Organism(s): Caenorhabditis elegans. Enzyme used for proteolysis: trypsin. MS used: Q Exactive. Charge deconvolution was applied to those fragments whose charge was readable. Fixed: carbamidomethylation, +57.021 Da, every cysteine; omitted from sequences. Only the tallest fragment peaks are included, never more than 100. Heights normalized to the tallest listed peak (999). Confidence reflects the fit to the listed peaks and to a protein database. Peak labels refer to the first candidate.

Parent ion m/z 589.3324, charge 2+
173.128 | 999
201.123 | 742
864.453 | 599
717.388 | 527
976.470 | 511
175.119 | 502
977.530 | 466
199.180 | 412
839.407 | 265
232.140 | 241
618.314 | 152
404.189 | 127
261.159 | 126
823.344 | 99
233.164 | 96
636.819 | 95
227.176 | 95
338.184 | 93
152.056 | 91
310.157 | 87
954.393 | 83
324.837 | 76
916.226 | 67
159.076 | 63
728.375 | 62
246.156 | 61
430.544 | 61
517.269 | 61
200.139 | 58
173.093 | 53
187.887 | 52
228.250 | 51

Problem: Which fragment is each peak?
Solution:
173.128 → a2
175.119 → y1
199.180 → int. IL-CO
201.123 → b2
227.176 → int. IL
233.164 → int. LF-CO
261.159 → int. LF
618.314 → y5
717.388 → y6
864.453 → y7
977.530 → y8

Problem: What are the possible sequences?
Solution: SILFVNTIDR
How sure: very high